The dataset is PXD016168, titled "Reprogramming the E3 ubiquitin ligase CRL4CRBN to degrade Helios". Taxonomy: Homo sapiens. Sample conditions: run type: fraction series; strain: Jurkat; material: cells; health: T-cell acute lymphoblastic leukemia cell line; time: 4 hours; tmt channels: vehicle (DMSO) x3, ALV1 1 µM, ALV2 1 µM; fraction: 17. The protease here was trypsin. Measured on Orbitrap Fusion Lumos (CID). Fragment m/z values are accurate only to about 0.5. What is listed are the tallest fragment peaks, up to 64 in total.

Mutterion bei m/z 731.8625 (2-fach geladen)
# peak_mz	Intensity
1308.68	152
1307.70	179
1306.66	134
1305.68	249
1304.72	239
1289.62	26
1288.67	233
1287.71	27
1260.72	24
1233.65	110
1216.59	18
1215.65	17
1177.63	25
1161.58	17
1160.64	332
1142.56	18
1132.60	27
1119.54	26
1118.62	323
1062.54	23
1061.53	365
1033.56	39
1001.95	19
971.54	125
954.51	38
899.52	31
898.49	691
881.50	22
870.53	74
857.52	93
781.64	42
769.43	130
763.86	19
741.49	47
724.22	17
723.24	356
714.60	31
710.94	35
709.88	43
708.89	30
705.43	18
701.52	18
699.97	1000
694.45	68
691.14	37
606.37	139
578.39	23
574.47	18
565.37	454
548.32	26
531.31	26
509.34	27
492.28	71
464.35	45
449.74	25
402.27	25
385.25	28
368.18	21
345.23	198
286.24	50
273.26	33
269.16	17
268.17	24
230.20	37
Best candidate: (+229.16)-DFNYEYVQR [99%]
Mods: a TMT 6/10/11-plex tag on the N-terminus
Molecular formula: C64[13C]4H96N15[15N]O20
Calculated mass: 1461.7091 Da
Precursor error: +0.9 ppm
Bond coverage: 8 of 8
Taxon: Homo sapiens
Measured neutral mass: 1461.710 Da
Order taken from the database: none
Labelled peaks:
ion	m/z
y3	402.27
y4	565.37
y5	694.45
y6	857.52
y7	971.54
y8	1118.62
b1	345.23
b2	492.28
b3	606.37
b4	769.43
b5	898.49
b6	1061.53
b7	1160.64
b8	1288.67
y2-NH3	286.24
y3-NH3	385.25
y4-NH3	548.32
y7-NH3	954.51
b5-NH3	881.50
b7-H2O	1142.56
a2	464.35
a3	578.39
a4	741.49
a5	870.53
a6	1033.56
a7	1132.60
a8	1260.72
parent-H2O++	723.24
b5 iso1	899.52
b6 iso1	1062.54
y8 iso1	1119.54
b7 iso1	1161.58
b8 iso1	1289.62